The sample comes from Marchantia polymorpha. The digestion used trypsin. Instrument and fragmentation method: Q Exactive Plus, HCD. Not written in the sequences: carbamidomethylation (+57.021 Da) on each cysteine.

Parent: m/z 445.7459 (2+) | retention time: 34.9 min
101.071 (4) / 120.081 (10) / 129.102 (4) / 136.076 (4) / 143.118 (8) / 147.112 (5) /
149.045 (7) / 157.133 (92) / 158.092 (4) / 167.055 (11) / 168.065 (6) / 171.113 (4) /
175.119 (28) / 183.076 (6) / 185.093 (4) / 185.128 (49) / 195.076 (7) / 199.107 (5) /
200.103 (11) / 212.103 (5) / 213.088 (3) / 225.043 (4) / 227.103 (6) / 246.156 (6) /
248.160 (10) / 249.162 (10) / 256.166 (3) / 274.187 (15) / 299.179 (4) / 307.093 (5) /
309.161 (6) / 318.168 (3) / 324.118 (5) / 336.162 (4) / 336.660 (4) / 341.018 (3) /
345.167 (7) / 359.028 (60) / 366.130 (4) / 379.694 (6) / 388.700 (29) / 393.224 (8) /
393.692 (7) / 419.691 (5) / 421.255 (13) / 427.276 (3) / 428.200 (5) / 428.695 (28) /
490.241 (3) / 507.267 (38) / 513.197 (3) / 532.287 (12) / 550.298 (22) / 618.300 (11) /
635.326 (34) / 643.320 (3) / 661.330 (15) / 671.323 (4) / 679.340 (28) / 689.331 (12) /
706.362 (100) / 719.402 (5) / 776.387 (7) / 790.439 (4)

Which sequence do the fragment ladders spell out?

Given a precursor m/z of 445.7459 and a charge of 2+, the neutral mass equals 889.477 Da.

y ions: C-terminus first, starting mass water plus a proton (19.018):
y1 175.119: +156.101 = R
y2 246.156: +71.037 = A
y3 393.224: +147.068 = F
y4 507.267: +114.043 = N
y5 635.326: +128.059 = Q
y6 706.362: +71.036 = A
From the final y ion to the whole peptide (MH+): 184.12 = a gap that may be A + L/I (this step gives no order)

The b-ion series, read from the N-terminus, with a start of 1.007 (one proton):
b2 185.128: +184.121 = a gap that may be A + L/I (this step gives no order)
b3 256.166: +71.038 = A

These singly charged ions give only part of the sequence: [gap 184.121]AQNFAR.

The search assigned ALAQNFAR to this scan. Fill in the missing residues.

Gap 184.121 -> AL (184.121)
The whole peptide comes to 889.477 Da, against 889.477 measured.

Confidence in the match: near certain, 99%
Fragment annotation:
- 706.362: y6
- 157.133: a2
- 185.128: b2
- 507.267: y4
- 635.326: y5
- 175.119: y1
- 689.331: y6-17
- 618.300: y5-17
- 200.103: internal AQ
- 120.081: imm F
- 393.224: y3
- 246.156: y2
- 101.071: imm Q
- 158.092: y1-17
- 256.166: b3
- 490.241: y4-17
- 318.168: y5(2+)